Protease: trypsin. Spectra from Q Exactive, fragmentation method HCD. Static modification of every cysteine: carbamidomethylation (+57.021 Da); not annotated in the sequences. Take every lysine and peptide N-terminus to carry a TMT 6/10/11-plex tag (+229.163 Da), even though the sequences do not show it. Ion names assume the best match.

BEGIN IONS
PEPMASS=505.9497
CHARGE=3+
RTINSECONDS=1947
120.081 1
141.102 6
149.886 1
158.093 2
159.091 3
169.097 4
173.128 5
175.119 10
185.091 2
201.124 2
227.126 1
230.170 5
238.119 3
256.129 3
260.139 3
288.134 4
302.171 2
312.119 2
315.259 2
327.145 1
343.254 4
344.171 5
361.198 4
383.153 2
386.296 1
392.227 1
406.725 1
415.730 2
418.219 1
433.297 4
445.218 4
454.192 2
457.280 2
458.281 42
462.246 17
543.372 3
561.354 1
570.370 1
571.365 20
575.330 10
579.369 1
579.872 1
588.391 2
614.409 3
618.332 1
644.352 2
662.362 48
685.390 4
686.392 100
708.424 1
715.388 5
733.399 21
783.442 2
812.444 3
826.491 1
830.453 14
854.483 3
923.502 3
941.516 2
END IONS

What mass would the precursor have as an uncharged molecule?
1514.827 Da, from (m/z − 1.00728) × 3.

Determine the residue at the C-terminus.
Arginine, R.

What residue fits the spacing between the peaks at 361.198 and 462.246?
Between the peaks lies a gap of 101.048, matching threonine (T), for which the residue mass is 101.048.

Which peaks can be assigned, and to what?
175.119 = y1+ | 361.198 = y2+ | 462.246 = y3+ | 575.330 = y4+ | 662.362 = y5+ | 733.399 = y6+ | 830.453 = y7+ | 415.730 = y7++ | 343.254 = b1+ | 458.281 = b2+ | 571.365 = b3+ | 686.392 = b4+ | 783.442 = b5+ | 854.483 = b6+ | 941.516 = b7+ | 158.093 = y1-NH3+ | 344.171 = y2-NH3+ | 445.218 = y3-NH3+ | 644.352 = y5-H2O+ | 715.388 = y6-H2O+ | 812.444 = y7-H2O+ | 406.725 = y7-H2O++ | 923.502 = b7-H2O+ | 315.259 = a1+ | 543.372 = a3+ | 826.491 = a6+ | 141.102 = PA-CO internal | 169.097 = PA internal | 173.128 = SI-CO internal | 201.124 = SI internal | 238.119 = PAS-H2O internal | 256.129 = PAS internal | 260.139 = TW-CO internal | 288.134 = TW internal | 302.171 = SIT internal | 159.091 = imm. W | 230.170 = cleaved tag

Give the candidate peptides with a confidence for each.
LDIDPASITWR
ID confidence: confident
Lower-ranked matches: -